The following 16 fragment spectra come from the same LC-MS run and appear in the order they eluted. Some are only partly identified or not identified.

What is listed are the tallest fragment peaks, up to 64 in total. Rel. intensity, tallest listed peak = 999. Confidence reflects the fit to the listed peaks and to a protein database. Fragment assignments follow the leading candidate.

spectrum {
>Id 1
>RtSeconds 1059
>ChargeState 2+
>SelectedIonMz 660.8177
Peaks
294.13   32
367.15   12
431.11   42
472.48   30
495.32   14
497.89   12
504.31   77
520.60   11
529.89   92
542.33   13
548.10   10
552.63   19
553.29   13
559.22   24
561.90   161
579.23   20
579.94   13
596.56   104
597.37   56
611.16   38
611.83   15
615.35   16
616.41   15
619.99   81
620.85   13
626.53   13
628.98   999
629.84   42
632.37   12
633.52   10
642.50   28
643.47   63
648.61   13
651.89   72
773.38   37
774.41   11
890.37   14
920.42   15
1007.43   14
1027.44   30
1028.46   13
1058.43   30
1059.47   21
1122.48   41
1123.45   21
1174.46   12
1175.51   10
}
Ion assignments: 294.13 y2, 431.11 y3, 504.31 y8 2+, 559.22 y4, 561.90 y9 2+, 611.16 y10 2+, 651.89 precursor-H2O 2+, 773.38 y6, 774.41 y6 13C, 890.37 b8, 1027.44 b9, 1028.46 b9 13C, 1122.48 y9, 1123.45 y9 13C, 1174.46 b10, 1175.51 b10 13C
Candidate sequences:
  VVDSM(ox)LTQHM(ox)K	firm, 99%
Modifications: oxidation on M5 and oxidation on M10
Molecular formula: C54H93N15O19S2
Mass error: -0.4 ppm
Matched intensity: 26%
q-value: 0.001
Stretches of unproven order: S4-M5, L6-T7

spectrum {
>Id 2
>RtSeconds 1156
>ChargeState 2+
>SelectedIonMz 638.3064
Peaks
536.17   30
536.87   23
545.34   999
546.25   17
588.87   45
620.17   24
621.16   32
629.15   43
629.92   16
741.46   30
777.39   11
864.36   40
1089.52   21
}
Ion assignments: 536.17 y10-H2O 2+, 545.34 y10 2+, 588.87 y11 2+, 777.39 y7, 864.36 y8, 1089.52 y10
Candidate sequences:
  VSPQSSDAEVEK	good, 90%
Modifications: none
Molecular formula: C52H86N14O23
Mass error: -0.6 ppm
Matched intensity: 86%
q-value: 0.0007
Stretches of unproven order: P3-Q4, S6-K12

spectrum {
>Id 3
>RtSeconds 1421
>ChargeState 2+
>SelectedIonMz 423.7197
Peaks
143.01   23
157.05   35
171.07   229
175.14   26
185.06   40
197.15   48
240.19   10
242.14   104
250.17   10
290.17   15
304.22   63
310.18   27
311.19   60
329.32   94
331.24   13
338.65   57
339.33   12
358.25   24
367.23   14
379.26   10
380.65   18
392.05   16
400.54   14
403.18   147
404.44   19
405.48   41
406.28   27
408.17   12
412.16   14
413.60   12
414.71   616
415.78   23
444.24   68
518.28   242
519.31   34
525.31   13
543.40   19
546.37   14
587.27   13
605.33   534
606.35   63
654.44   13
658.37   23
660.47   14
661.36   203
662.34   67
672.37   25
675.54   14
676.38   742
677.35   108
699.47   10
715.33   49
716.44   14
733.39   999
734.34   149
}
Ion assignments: 157.05 y1-H2O, 171.07 b2, 175.14 y1, 242.14 b3, 304.22 y2, 311.19 b4-H2O, 329.32 b4, 338.65 y6 2+, 358.25 y7-H2O 2+, 403.18 y3, 414.71 precursor-H2O 2+, 444.24 b5, 518.28 y4, 519.31 y4 13C, 605.33 y5, 606.35 y5 13C, 658.37 y6-H2O, 672.37 b7, 676.38 y6, 677.35 y6 13C, 715.33 y7-H2O, 733.39 y7, 734.34 y7 13C
Candidate sequences:
  IGASDVER	firm, 99%
Modifications: none
Molecular formula: C34H59N11O14
Mass error: +0.7 ppm
Matched intensity: 85%
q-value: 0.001
Stretches of unproven order: none

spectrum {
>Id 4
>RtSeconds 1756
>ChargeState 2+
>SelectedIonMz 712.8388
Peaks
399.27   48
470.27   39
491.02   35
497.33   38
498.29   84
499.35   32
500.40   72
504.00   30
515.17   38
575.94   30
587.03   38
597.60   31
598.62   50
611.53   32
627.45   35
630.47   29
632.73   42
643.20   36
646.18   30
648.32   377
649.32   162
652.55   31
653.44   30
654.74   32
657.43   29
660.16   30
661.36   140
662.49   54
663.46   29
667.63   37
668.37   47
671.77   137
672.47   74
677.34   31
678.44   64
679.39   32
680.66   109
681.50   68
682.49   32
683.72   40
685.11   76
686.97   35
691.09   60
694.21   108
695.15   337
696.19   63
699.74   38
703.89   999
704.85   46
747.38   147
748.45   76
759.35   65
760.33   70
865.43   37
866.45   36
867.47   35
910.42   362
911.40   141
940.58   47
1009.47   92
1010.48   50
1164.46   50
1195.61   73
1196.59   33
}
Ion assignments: 497.33 b5-H2O, 498.29 b5-NH3, 499.35 b5-NH3 13C, 515.17 b5, 648.32 y6, 649.32 y6 13C, 661.36 b6-NH3, 662.49 b6-NH3 13C, 678.44 b6, 679.39 b6 13C, 703.89 precursor-H2O 2+, 747.38 y7, 748.45 y7 13C, 759.35 b7-H2O, 760.33 b7-NH3, 910.42 y8, 911.40 y8 13C, 1009.47 y9, 1010.48 y9 13C, 1164.46 b11-NH3, 1195.61 y11, 1196.59 y11 13C
Candidate sequences:
  QTGEVYVGM(ox)EAPK	good, 90%
Modifications: oxidation on M9
Molecular formula: C61H97N15O22S
Mass error: -1.6 ppm
Matched intensity: 59%
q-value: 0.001
Stretches of unproven order: Q1-T2, G3-E4, G8-K13

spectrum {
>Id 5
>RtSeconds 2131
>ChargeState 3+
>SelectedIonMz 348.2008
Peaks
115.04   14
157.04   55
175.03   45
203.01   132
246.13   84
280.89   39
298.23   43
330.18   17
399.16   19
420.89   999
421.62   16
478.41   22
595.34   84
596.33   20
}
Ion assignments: 175.03 a2, 203.01 b2, 246.13 y2, 280.89 y7 3+, 420.89 y7 2+, 478.41 y8 2+
Candidate sequences:
  SDPLRLDVK	good, 90%
Modifications: none
Molecular formula: C45H79N13O15
Mass error: -1.2 ppm
Matched intensity: 83%
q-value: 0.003
Stretches of unproven order: P3-D7, V8-K9

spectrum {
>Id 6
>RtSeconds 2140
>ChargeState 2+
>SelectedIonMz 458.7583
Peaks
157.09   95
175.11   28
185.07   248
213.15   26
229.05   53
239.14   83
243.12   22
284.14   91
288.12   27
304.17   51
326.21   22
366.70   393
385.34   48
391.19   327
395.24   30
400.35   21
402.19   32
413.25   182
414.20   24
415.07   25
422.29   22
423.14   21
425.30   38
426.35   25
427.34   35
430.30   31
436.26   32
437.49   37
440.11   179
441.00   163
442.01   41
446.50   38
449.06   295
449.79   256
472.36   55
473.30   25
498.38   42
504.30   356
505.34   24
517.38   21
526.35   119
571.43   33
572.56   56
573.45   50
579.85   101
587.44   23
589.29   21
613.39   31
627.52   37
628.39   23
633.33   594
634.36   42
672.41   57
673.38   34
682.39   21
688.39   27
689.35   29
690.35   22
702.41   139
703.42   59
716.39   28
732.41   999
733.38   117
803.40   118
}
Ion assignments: 157.09 y1-H2O or a2, 175.11 y1, 185.07 b2, 284.14 b3, 304.17 y2, 366.70 y6 2+, 391.19 y3, 395.24 b4-H2O, 413.25 b4, 414.20 b4 13C, 449.79 precursor-H2O 2+, 498.38 a5, 504.30 y4, 505.34 y4 13C, 526.35 b5, 613.39 b6, 633.33 y5, 634.36 y5 13C, 732.41 y6, 733.38 y6 13C, 803.40 y7
Candidate sequences:
  LAVELSER	firm, 99%
Modifications: none
Molecular formula: C39H69N11O14
Mass error: -0.5 ppm
Matched intensity: 66%
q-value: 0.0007
Stretches of unproven order: none

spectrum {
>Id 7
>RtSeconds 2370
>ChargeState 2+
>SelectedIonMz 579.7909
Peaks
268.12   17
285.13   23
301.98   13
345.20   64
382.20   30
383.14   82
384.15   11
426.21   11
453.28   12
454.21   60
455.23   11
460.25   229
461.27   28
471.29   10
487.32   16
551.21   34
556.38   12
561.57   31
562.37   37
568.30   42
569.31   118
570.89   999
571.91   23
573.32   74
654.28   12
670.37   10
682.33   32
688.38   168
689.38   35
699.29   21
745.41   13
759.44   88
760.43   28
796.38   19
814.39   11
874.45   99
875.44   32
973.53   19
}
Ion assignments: -
Candidate sequences: none found

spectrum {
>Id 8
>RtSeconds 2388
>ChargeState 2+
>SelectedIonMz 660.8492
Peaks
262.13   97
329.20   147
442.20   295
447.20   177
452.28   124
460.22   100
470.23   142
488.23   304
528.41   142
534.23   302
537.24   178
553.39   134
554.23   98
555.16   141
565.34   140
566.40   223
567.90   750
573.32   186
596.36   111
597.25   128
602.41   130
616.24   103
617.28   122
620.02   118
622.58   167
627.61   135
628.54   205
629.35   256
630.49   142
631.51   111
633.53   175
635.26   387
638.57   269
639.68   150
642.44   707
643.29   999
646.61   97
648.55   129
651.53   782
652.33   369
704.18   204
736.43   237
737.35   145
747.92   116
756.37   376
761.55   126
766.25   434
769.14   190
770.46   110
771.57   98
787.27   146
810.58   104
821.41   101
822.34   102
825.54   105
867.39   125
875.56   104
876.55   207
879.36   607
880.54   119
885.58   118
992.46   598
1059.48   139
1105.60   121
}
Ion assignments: 262.13 y2, 329.20 b3, 442.20 b4, 447.20 y4, 534.23 y5, 537.24 b5-H2O, 553.39 y10 2+, 555.16 b5, 617.28 y6-H2O, 635.26 y6, 651.53 precursor-H2O 2+, 766.25 y7, 770.46 b7-NH3, 879.36 y8, 880.54 y8 13C, 992.46 y9, 1059.48 b10, 1105.60 y10
Candidate sequences:
  NTIIIMTSNASR	firm, 99%
Modifications: none
Molecular formula: C54H97N17O19S
Mass error: -2.2 ppm
Matched intensity: 34%
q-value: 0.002
Stretches of unproven order: N1-T2, N9-A10, S11-R12

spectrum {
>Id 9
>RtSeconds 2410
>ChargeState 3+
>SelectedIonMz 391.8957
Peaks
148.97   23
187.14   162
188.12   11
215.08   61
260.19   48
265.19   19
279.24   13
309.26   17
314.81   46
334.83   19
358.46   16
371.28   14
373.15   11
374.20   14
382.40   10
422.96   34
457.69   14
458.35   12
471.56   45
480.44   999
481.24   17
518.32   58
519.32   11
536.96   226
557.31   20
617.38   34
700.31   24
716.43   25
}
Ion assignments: 187.14 a2, 215.08 b2, 260.19 y2, 422.96 y7 2+, 480.44 y8 2+, 518.32 y4, 519.32 y4 13C, 536.96 y9 2+, 557.31 b5, 617.38 y5, 716.43 y6
Candidate sequences:
  TLDKVVEEIK	firm, 99%
Modifications: none
Molecular formula: C52H92N12O18
Mass error: +0.0 ppm
Matched intensity: 84%
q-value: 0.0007
Stretches of unproven order: I9-K10

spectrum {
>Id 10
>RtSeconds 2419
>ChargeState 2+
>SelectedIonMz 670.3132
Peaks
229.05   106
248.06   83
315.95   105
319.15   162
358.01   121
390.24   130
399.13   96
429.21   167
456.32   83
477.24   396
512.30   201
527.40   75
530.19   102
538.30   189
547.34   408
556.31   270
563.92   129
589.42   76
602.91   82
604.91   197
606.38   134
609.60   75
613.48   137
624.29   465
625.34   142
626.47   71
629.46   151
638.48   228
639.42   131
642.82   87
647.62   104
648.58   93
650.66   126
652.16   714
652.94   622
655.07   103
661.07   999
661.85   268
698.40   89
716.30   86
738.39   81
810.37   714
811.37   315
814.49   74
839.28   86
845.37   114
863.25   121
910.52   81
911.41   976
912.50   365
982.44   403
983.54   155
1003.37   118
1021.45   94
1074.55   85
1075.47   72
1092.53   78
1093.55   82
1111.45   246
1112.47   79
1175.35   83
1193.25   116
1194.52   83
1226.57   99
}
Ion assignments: 229.05 b2, 248.06 y2, 319.15 y3, 358.01 b3, 390.24 y4, 429.21 b4, 456.32 y8 2+, 477.24 y5, 512.30 b5-H2O, 530.19 b5, 547.34 y10-H2O 2+, 556.31 y10 2+, 624.29 y6, 625.34 y6 13C, 661.07 precursor-H2O 2+, 716.30 b6, 810.37 y7, 811.37 y7 13C, 845.37 b7-H2O, 863.25 b7, 911.41 y8, 912.50 y8 13C, 982.44 y9, 983.54 y9 13C, 1003.37 b9-H2O, 1021.45 b9, 1092.53 b10, 1111.45 y10, 1112.47 y10 13C, 1226.57 y11
Candidate sequences:
  IDEATWM(ox)SAATK	firm, 99%
Modifications: oxidation on M7
Molecular formula: C57H90N14O21S
Mass error: -0.5 ppm
Matched intensity: 61%
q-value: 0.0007
Stretches of unproven order: T11-K12

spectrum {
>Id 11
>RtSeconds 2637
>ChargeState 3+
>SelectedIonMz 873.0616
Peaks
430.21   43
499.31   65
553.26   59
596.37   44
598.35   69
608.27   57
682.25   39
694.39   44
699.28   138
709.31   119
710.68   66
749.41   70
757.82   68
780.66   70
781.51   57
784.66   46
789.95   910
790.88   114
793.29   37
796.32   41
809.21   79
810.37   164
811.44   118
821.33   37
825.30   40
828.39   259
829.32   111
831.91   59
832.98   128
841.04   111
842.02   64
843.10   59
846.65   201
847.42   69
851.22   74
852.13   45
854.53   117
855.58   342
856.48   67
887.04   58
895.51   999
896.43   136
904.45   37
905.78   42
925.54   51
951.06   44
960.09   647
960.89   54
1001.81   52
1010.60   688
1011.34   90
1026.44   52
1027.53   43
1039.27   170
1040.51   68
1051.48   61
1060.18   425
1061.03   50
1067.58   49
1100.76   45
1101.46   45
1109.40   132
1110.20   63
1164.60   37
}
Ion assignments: 499.31 b5, 598.35 b6, 699.28 b7, 709.31 y6, 789.95 y14 2+, 810.37 b8-H2O, 828.39 b8, 829.32 b8 13C, 846.65 y15 2+, 895.51 y16 2+, 925.54 b9, 960.09 y17 2+, 1010.60 y18 2+, 1026.44 y9, 1027.53 y9 13C, 1039.27 b10, 1060.18 y19 2+, 1109.40 y20 2+
Candidate sequences:
  NADVVVTEPNPPENDGPYTEQM(ox)GK	good, 90%
Modifications: oxidation on M22
Molecular formula: C110H169N29O43S
Mass error: -0.8 ppm
Matched intensity: 62%
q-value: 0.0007
Stretches of unproven order: N1-V4, P11-D15, G16-Y18, T19-K24

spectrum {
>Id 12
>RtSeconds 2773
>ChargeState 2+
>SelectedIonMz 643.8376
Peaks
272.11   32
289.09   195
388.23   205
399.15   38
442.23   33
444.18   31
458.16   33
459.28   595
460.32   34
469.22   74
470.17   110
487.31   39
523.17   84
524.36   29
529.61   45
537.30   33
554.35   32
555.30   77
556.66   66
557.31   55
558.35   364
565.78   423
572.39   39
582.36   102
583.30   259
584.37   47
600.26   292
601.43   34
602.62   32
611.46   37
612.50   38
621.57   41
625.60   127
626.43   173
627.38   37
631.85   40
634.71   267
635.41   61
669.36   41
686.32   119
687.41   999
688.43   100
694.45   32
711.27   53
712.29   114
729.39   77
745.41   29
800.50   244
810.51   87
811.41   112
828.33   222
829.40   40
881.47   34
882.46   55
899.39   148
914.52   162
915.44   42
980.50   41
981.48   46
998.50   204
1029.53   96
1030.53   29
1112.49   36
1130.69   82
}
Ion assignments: 272.11 y2-NH3, 289.09 y2, 388.23 y3, 442.23 y4-NH3, 459.28 y4, 460.32 y4 13C, 469.22 b5-H2O, 470.17 b5-NH3, 487.31 b5, 558.35 y5, 565.78 y10 2+, 582.36 b6-H2O, 583.30 b6-NH3, 584.37 b6-NH3 13C, 600.26 b6, 601.43 b6 13C, 634.71 precursor-H2O 2+, 669.36 y6-H2O, 687.41 y6, 688.43 y6 13C, 711.27 b7-H2O, 712.29 b7-NH3, 729.39 b7, 800.50 y7, 811.41 b8-NH3, 828.33 b8, 829.40 b8 13C, 881.47 b9-H2O, 882.46 b9-NH3, 899.39 b9, 914.52 y8, 915.44 y8 13C, 980.50 b10-H2O, 981.48 b10-NH3, 998.50 b10, 1029.53 y9, 1030.53 y9 13C, 1130.69 y10
Candidate sequences:
  GVTDNIEVAVNR	firm, 99%
Modifications: none
Molecular formula: C53H91N17O20
Mass error: -1.5 ppm
Matched intensity: 81%
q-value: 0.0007
Stretches of unproven order: G1-V2, N11-R12

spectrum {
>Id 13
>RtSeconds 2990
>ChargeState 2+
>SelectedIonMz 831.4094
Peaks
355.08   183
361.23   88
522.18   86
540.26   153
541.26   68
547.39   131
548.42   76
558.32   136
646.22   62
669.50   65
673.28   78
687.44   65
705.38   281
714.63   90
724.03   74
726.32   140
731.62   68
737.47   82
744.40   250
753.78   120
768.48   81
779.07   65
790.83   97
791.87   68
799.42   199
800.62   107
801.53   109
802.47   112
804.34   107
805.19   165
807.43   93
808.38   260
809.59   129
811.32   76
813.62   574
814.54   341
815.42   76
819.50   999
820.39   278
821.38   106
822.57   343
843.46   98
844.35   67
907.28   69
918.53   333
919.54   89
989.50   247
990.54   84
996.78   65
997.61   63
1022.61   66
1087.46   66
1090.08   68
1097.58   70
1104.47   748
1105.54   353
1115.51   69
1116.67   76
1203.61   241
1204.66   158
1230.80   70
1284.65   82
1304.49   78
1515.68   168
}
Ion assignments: 361.23 y3, 540.26 b6-H2O, 547.39 y4, 558.32 b6, 673.28 b7, 705.38 y6, 726.32 b8-H2O, 744.40 b8, 802.47 y7-NH3, 819.50 y7, 820.39 y7 13C, 822.57 precursor-H2O 2+, 843.46 b9, 844.35 b9 13C, 918.53 y8, 919.54 y8 13C, 989.50 y9, 990.54 y9 13C, 1097.58 b12-H2O, 1104.47 y10, 1105.54 y10 13C, 1115.51 b12, 1203.61 y11, 1204.66 y11 13C, 1284.65 b13-NH3, 1515.68 b15
Candidate sequences:
  GVNSTVDAVNGTWDVK	firm, 99%
Modifications: none
Molecular formula: C71H112N20O26
Mass error: -0.9 ppm
Matched intensity: 57%
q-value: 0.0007
Stretches of unproven order: G1-T5, G11-T12, D14-V15

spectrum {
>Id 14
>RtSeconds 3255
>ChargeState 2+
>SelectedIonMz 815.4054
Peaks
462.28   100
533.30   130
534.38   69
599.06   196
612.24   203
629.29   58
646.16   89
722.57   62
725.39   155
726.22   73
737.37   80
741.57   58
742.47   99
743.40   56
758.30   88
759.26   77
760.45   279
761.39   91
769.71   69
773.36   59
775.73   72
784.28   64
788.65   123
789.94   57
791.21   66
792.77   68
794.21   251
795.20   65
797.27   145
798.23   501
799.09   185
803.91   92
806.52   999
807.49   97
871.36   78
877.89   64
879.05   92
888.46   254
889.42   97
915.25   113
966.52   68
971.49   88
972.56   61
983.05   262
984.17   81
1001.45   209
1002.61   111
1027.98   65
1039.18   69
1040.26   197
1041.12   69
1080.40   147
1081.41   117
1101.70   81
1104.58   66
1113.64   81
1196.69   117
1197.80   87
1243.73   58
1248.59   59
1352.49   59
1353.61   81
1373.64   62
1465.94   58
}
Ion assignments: 462.28 y4, 533.30 y5, 612.24 b5-NH3, 629.29 b5, 725.39 b6-NH3, 726.22 b6-NH3 13C, 760.45 y7, 761.39 y7 13C, 806.52 precursor-H2O 2+, 888.46 y8, 889.42 y8 13C, 966.52 b8-H2O, 1001.45 y9, 1002.61 y9 13C, 1243.73 y11, 1353.61 b12-NH3
Candidate sequences:
  QEENQLQNLASDLK	firm, 99%
Modifications: none
Molecular formula: C67H112N20O27
Mass error: -2.7 ppm
Matched intensity: 37%
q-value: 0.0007
Stretches of unproven order: Q1-E3, N4-Q5, N8-L9, S11-K14

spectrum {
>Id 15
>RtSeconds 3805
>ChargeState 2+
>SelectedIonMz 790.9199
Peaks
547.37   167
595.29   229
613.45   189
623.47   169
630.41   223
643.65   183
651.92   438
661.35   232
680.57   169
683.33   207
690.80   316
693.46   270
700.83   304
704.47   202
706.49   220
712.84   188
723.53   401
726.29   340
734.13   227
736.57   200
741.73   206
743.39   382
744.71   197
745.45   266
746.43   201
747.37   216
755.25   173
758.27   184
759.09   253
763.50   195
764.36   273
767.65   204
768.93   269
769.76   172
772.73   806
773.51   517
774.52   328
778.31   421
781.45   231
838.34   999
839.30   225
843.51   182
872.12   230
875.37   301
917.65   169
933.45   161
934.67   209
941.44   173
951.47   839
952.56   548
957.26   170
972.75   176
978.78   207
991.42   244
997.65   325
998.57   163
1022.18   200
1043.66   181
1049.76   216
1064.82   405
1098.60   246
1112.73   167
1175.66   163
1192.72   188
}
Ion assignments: 595.29 y5, 613.45 b5-NH3, 630.41 b5, 723.53 y6, 743.39 b6, 838.34 y7, 839.30 y7 13C, 951.47 y8, 952.56 y8 13C, 1043.66 b9, 1064.82 y9, 1192.72 y10
Candidate sequences:
  IFQQLLDQGDIYK	firm, 99%
Modifications: none
Molecular formula: C73H113N17O22
Mass error: +0.4 ppm
Matched intensity: 28%
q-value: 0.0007
Stretches of unproven order: I1-Q3, D10-K13

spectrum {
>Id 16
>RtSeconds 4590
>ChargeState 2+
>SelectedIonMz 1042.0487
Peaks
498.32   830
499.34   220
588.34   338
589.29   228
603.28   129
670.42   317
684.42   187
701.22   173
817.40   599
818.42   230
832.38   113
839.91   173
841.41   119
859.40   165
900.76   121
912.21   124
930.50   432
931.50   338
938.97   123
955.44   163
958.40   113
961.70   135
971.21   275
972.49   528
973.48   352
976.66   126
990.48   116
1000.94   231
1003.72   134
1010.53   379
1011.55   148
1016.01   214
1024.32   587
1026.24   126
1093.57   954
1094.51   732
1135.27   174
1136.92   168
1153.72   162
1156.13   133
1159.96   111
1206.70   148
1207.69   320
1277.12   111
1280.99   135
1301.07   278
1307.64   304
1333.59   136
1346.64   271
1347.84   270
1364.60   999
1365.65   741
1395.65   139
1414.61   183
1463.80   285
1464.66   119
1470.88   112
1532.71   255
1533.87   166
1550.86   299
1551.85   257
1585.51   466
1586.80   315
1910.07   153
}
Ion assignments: 498.32 y4, 499.34 y4 13C, 603.28 b6-NH3, 670.42 y6, 817.40 y7, 818.42 y7 13C, 832.38 y15 2+, 859.40 b9-H2O, 930.50 y8, 971.21 y17 2+, 972.49 b10-H2O, 973.48 b10-H2O 13C, 990.48 b10, 1093.57 y9, 1094.51 y9 13C, 1153.72 b11, 1206.70 y10, 1307.64 y11, 1346.64 y12-H2O, 1364.60 y12, 1365.65 y12 13C, 1395.65 b13-H2O, 1463.80 y13, 1464.66 y13 13C, 1532.71 y14-H2O, 1533.87 y14-H2O 13C, 1550.86 y14, 1551.85 y14 13C
Candidate sequences:
  AANYLSVGTLYLM(ox)GDPLLR	firm, 99%
Modifications: oxidation on M13
Molecular formula: C94H151N23O28S
Mass error: +0.4 ppm
Matched intensity: 58%
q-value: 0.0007
Stretches of unproven order: N3-Y4, G14-D15, P16-R19

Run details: For digestion, trypsin was used. Instrument: LTQ Orbitrap Velos, CID. Expect fragment mass errors of up to 0.5 m/z.